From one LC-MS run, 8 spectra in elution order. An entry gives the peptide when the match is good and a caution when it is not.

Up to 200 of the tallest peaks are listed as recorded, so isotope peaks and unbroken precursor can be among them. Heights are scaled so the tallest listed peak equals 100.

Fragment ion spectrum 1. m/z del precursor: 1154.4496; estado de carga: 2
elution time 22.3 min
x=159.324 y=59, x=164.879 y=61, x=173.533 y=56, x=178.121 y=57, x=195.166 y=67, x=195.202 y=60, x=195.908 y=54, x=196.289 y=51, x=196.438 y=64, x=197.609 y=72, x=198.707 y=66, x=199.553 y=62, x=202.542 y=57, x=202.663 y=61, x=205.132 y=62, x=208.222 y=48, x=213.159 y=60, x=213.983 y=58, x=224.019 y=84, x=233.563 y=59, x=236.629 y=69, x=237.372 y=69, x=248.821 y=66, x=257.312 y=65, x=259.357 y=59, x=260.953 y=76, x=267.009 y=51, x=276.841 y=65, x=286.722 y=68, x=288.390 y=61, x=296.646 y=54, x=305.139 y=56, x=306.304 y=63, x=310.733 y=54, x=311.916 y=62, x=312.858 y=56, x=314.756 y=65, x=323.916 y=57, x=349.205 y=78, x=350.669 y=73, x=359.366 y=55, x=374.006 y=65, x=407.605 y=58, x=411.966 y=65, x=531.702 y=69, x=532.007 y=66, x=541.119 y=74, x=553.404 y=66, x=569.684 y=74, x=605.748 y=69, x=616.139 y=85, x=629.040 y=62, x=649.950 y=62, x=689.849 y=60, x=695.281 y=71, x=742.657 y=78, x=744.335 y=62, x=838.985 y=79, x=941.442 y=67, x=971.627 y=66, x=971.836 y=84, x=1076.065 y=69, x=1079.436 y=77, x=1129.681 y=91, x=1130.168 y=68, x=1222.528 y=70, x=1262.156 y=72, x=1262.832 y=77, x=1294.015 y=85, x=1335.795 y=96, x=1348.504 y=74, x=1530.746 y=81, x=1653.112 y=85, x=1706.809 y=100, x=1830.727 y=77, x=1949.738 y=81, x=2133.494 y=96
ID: no reliable match

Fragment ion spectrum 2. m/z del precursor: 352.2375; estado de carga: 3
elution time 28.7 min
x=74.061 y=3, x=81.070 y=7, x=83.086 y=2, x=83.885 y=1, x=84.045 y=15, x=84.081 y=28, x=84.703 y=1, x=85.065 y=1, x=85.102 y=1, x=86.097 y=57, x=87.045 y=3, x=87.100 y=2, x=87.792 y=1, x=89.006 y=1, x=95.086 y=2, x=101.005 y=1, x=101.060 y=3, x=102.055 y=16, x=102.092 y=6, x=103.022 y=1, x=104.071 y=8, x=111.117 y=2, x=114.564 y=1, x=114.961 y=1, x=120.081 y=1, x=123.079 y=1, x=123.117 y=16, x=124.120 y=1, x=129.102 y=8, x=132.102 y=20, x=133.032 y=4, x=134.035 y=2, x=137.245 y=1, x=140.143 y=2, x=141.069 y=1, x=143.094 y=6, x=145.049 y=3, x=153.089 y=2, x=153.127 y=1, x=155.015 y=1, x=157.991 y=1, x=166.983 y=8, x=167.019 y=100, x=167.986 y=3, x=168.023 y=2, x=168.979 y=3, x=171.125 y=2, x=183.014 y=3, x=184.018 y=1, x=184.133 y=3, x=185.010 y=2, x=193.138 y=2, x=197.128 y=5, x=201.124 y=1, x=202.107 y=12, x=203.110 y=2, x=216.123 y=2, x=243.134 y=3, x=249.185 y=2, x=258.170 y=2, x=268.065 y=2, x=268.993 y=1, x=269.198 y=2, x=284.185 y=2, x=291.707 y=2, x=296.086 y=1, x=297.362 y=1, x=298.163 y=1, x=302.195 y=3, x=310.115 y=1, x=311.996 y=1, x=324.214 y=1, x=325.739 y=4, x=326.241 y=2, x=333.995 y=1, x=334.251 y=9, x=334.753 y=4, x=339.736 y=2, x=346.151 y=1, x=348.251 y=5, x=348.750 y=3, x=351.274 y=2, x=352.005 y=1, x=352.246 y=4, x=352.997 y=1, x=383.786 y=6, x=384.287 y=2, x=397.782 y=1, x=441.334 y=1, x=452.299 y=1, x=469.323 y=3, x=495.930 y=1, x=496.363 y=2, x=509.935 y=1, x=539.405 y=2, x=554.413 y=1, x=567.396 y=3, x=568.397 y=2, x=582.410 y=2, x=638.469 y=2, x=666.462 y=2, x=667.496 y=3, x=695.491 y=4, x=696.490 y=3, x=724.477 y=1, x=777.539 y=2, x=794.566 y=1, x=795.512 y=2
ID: KALRLLVEL
P(correct): 0.99
Other contenders: nothing close
Modified residues: none
Precursor error: -0.3 ppm
Cleavages seen: 5 of 8
Fragment assignments: 132.102 is y1; 469.323 is b4; 582.410 is b5; 291.707 is b5^2; 695.491 is b6; 348.251 is b6^2; 794.566 is b7; 397.782 is b7^2; 243.134 is y2-H2O; 724.477 is y6-H2O; 452.299 is b4-NH3; 339.736 is b6-NH3^2; 777.539 is b7-NH3; 441.334 is a4; 554.413 is a5; 667.496 is a6; 326.241 is internal-LLV; 496.363 is internal-LRLL; 84.045 is E-H2O immonium; 84.081 is K-NH3 immonium; 86.097 is L/I immonium; 102.055 is E immonium; 87.100 is L/I immonium isotope; 348.750 is b6^2 isotope; 696.490 is b6 isotope

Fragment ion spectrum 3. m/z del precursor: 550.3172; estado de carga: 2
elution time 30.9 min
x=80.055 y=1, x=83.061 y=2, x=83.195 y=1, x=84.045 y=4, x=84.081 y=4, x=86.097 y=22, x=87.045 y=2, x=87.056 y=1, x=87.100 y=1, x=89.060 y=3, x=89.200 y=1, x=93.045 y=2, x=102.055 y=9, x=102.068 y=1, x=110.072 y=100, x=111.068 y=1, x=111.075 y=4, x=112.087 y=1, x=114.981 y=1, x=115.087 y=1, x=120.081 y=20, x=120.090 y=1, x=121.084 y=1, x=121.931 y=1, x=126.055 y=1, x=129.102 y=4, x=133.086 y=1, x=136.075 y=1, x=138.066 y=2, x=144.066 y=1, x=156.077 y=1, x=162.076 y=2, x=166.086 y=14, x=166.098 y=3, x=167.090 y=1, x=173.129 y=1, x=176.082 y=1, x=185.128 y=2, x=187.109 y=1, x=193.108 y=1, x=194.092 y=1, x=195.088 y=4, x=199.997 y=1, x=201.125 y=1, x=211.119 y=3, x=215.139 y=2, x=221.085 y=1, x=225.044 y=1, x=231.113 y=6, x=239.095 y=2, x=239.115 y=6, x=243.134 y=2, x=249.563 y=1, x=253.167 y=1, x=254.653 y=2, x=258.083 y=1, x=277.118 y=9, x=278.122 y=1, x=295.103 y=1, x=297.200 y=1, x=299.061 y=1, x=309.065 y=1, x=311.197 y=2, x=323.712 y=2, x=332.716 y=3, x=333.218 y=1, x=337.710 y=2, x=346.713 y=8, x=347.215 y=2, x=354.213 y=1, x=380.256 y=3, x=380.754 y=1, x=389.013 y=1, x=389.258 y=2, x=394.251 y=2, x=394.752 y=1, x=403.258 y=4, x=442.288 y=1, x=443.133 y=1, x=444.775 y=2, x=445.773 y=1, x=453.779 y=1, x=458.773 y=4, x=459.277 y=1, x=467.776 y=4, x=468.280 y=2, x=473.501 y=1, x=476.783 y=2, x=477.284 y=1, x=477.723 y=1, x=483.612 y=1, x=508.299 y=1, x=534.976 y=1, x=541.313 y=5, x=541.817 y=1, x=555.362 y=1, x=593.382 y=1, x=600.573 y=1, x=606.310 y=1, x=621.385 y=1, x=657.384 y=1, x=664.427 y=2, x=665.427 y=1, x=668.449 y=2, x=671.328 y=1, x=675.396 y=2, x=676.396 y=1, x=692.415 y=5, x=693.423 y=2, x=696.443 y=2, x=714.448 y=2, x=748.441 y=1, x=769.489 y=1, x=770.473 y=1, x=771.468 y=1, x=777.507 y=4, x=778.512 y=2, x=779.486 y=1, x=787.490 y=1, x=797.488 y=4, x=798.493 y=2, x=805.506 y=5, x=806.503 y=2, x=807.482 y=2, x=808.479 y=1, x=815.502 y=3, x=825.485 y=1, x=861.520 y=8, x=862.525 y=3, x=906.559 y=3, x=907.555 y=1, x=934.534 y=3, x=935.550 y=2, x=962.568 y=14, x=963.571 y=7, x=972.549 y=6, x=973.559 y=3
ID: HTLRLALEF
P(correct): 0.99
Other contenders: nothing close
Modified residues: none
Precursor error: +1.2 ppm
Cleavages seen: 8 of 8
Fragment assignments: 166.086 is y1; 748.441 is y6; 861.520 is y7; 962.568 is y8; 239.115 is b2; 508.299 is b4; 254.653 is b4^2; 621.385 is b5; 311.197 is b5^2; 692.415 is b6; 346.713 is b6^2; 805.506 is b7; 403.258 is b7^2; 934.534 is b8; 467.776 is b8^2; 277.118 is y2-H2O; 675.396 is b6-NH3; 337.710 is b6-H2O^2; 787.490 is b7-H2O; 394.251 is b7-H2O^2; 458.773 is b8-H2O^2; 211.119 is a2; 593.382 is a5; 664.427 is a6; 777.507 is a7; 906.559 is a8; 541.313 is prec-H2O^2; 185.128 is internal-LA; 215.139 is internal-TL; 243.134 is internal-LE; 84.045 is E-H2O immonium; 86.097 is L/I immonium; 102.055 is E immonium; 110.072 is H immonium; 112.087 is R-NH3 immonium; 120.081 is F immonium; 87.100 is L/I immonium isotope; 111.075 is H immonium isotope; 121.084 is F immonium isotope; 167.090 is y1 isotope; 278.122 is y2-H2O isotope; 347.215 is b6^2 isotope; 394.752 is b7-H2O^2 isotope; 459.277 is b8-H2O^2 isotope; 468.280 is b8^2 isotope; 541.817 is prec-H2O^2 isotope; 665.427 is a6 isotope; 676.396 is b6-NH3 isotope; 693.423 is b6 isotope; 778.512 is a7 isotope; 806.503 is b7 isotope; 862.525 is y7 isotope; 907.555 is a8 isotope; 935.550 is b8 isotope; 963.571 is y8 isotope

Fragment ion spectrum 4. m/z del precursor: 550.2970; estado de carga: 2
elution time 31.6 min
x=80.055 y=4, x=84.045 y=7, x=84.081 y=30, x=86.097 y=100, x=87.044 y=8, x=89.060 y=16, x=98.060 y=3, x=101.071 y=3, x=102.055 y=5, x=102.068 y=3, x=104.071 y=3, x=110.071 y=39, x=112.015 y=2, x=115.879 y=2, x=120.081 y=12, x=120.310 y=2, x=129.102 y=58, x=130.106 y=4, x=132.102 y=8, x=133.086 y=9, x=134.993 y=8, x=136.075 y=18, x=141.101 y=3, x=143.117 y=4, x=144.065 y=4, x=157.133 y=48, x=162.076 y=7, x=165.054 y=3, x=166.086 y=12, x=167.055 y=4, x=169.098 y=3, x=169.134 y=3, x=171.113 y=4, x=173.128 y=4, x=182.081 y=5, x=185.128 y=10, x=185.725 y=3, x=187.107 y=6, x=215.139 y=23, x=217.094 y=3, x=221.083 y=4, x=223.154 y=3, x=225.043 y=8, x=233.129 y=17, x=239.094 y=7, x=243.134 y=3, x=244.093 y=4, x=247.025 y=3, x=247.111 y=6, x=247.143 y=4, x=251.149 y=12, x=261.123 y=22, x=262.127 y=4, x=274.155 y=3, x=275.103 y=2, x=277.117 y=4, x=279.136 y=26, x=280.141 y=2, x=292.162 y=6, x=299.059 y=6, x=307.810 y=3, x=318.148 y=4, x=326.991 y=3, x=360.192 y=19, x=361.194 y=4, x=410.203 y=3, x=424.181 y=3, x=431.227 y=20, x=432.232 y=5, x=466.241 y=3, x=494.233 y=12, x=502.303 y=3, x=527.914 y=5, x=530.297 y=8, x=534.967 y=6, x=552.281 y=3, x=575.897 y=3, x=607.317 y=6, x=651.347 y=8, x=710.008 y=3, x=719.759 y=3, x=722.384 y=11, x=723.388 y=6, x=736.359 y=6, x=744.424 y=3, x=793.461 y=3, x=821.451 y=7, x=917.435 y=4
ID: KYPYVAVM[Oxidation]L
P(correct): 0.90
Other contenders: nothing close
Modified residues: oxidation on M8
Precursor error: +1.0 ppm
Cleavages seen: 6 of 8
Fragment assignments: 132.102 is y1; 279.136 is y2; 292.162 is b2; 552.281 is b4; 651.347 is b5; 722.384 is b6; 821.451 is b7; 215.139 is y2-CH4SO; 261.123 is y2-H2O; 360.192 is y3-H2O; 431.227 is y4-H2O; 744.424 is y7-CH4SO; 274.155 is b2-H2O; 793.461 is a7; 318.148 is internal-AVM[Oxidation]; 424.181 is internal-YPY; 530.297 is internal-PYVAV; 84.081 is K-NH3 immonium; 86.097 is L/I immonium; 136.075 is Y immonium; 262.127 is y2-H2O isotope; 280.141 is y2 isotope; 361.194 is y3-H2O isotope; 432.232 is y4-H2O isotope; 723.388 is b6 isotope

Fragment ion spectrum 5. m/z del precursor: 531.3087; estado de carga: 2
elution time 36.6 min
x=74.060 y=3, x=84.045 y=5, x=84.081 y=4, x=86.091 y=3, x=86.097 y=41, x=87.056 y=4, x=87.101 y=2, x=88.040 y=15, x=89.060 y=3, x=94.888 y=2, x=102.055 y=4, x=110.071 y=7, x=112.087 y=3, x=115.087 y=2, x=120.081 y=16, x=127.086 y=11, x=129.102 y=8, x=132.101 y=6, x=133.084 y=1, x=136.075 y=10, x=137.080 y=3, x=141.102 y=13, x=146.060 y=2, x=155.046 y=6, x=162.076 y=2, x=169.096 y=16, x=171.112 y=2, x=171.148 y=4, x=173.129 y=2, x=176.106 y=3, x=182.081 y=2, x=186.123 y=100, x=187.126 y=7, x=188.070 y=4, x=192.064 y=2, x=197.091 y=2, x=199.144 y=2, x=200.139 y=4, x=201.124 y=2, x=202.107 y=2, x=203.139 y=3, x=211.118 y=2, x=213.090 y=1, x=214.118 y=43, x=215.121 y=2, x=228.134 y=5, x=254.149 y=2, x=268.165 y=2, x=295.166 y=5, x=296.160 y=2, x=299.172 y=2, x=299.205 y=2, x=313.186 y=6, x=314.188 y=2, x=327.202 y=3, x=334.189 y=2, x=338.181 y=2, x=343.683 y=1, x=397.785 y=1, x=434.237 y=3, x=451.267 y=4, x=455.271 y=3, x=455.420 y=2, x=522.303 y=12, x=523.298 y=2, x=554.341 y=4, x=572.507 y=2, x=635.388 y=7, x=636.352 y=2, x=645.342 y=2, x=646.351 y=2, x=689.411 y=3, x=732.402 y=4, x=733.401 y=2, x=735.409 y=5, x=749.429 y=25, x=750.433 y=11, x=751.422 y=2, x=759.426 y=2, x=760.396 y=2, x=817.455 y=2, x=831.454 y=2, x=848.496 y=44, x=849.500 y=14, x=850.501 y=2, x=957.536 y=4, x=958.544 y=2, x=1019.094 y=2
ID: NVVNIARYL
P(correct): 0.99
Other contenders: nothing close
Modified residues: none
Precursor error: -0.1 ppm
Cleavages seen: 7 of 8
Fragment assignments: 132.101 is y1; 295.166 is y2; 451.267 is y3; 522.303 is y4; 635.388 is y5; 749.429 is y6; 848.496 is y7; 214.118 is b2; 313.186 is b3; 434.237 is y3-NH3; 732.402 is y6-NH3; 197.091 is b2-NH3; 296.160 is b3-NH3; 87.056 is a1; 186.123 is a2; 171.148 is internal-VV-CO; 199.144 is internal-VV; 200.139 is internal-NI-CO; 228.134 is internal-NI; 299.172 is internal-NIA; 327.202 is internal-VNI; 455.271 is internal-NIAR; 86.097 is L/I immonium; 112.087 is R-NH3 immonium; 136.075 is Y immonium; 87.101 is L/I immonium isotope; 187.126 is a2 isotope; 215.121 is b2 isotope; 314.188 is b3 isotope; 523.298 is y4 isotope; 733.401 is y6-NH3 isotope; 750.433 is y6 isotope; 849.500 is y7 isotope; 850.501 is y7 2nd isotope

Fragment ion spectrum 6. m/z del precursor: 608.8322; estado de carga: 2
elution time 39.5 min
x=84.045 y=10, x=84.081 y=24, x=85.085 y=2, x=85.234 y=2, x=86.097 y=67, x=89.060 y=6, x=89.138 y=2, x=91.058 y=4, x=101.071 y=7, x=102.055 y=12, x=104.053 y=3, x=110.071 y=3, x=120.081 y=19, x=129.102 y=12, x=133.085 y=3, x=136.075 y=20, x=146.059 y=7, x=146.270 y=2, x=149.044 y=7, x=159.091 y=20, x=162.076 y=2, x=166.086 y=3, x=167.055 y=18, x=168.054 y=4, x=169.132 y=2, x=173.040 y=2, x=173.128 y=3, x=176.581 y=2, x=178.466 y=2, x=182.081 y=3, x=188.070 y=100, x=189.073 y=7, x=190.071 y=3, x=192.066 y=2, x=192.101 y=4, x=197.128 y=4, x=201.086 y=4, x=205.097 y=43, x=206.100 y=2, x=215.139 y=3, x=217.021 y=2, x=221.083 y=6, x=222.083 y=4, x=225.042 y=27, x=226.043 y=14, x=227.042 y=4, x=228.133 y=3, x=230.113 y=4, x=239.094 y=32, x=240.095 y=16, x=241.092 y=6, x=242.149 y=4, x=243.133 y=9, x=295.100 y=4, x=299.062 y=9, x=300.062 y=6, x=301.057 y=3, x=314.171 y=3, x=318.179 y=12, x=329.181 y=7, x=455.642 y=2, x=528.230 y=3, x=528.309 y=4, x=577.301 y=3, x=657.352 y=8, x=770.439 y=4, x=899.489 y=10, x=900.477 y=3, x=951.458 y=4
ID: KTQVAELELW
P(correct): 0.99
Other contenders: nothing close
Modified residues: none
Precursor error: -0.1 ppm
Cleavages seen: 5 of 9
Fragment assignments: 205.097 is y1; 318.179 is y2; 528.309 is b5; 657.352 is b6; 329.181 is b6^2; 770.439 is b7; 899.489 is b8; 314.171 is internal-AEL; 84.045 is E-H2O immonium; 84.081 is K-NH3 immonium; 86.097 is L/I immonium; 101.071 is Q immonium; 102.055 is E immonium; 159.091 is W immonium; 85.085 is K-NH3 immonium isotope; 206.100 is y1 isotope; 900.477 is b8 isotope

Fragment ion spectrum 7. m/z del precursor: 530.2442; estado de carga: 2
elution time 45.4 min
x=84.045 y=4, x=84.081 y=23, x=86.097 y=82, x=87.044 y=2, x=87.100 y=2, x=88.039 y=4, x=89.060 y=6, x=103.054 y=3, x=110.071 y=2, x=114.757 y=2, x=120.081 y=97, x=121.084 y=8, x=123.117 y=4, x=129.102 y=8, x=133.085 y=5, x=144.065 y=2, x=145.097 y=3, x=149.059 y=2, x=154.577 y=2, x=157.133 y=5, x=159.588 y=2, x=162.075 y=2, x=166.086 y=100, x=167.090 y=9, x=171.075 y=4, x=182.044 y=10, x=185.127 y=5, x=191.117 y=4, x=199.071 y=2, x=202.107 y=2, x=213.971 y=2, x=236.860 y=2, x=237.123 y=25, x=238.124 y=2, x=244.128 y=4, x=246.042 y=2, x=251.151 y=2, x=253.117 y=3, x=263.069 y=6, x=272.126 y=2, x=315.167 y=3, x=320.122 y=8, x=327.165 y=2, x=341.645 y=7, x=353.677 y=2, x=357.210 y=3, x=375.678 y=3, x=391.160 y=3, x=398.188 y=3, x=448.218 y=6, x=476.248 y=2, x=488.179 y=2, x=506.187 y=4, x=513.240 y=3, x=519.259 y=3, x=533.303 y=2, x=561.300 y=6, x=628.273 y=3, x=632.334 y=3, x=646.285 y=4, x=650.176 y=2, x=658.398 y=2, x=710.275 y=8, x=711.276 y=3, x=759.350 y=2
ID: DM[Oxidation]KDGFLAF
P(correct): 0.99
Other contenders: nothing close
Modified residues: oxidation on M2
Precursor error: -0.4 ppm
Cleavages seen: 6 of 8
Fragment assignments: 166.086 is y1; 237.123 is y2; 263.069 is b2; 391.160 is b3; 506.187 is b4; 710.275 is b6; 199.071 is b2-CH4SO; 327.165 is b3-CH4SO; 488.179 is b4-H2O; 646.285 is b6-CH4SO; 88.039 is a1; 157.133 is internal-LA-CO; 185.127 is internal-LA; 244.128 is internal-KD; 320.122 is internal-DGF; 448.218 is internal-KDGF; 84.081 is K-NH3 immonium; 86.097 is L/I immonium; 120.081 is F immonium; 87.100 is L/I immonium isotope; 121.084 is F immonium isotope; 167.090 is y1 isotope; 238.124 is y2 isotope; 711.276 is b6 isotope

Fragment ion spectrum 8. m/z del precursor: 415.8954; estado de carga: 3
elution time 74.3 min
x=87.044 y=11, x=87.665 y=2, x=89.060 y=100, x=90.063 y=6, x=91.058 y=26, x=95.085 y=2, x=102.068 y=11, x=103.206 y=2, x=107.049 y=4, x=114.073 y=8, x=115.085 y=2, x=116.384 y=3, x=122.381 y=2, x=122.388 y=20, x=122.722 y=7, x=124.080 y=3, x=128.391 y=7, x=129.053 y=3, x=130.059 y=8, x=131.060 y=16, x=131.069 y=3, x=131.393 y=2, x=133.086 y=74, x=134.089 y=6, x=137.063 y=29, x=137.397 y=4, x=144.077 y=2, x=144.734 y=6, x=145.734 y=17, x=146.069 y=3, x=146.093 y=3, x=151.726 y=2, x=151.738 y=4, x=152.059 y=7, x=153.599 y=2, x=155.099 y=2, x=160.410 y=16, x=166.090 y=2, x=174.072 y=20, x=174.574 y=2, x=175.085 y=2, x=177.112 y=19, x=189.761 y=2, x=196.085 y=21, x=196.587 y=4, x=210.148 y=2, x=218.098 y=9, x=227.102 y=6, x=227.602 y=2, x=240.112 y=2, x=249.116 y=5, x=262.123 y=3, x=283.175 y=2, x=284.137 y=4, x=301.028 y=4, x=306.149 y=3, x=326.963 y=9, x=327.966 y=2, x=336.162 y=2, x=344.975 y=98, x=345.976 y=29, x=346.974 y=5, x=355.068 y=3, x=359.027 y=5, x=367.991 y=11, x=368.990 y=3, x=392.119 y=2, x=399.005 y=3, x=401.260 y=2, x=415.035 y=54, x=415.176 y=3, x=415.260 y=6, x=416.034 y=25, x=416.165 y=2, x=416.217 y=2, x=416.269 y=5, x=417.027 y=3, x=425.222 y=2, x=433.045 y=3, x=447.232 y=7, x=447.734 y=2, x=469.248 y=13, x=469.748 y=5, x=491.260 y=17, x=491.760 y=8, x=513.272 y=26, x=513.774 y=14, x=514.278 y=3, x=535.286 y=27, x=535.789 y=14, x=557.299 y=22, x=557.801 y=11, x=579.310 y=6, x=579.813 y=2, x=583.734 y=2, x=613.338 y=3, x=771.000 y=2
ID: no confident match

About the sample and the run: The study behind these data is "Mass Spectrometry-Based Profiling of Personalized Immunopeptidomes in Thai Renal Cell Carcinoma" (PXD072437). Sample: Homo sapiens. Immunopeptidomes of renal cell carcinoma tumours from 13 patients were profiled to find tumour-specific HLA class I ligands and neoantigens. Patient exome sequencing gave personalised protein databases. Peptides were identified by database search and de novo sequencing, and each tumour's peptides were fractionated and run as a fraction series. Conditions of this sample: material: kidney tumour tissue; clinical group: renal cell carcinoma; extract: HLA class I immunopeptides (W6/32 immunoprecipitation); fraction: 7. The peptides went into the measurement without being digested by a protease. Spectra were acquired on Q Exactive HF.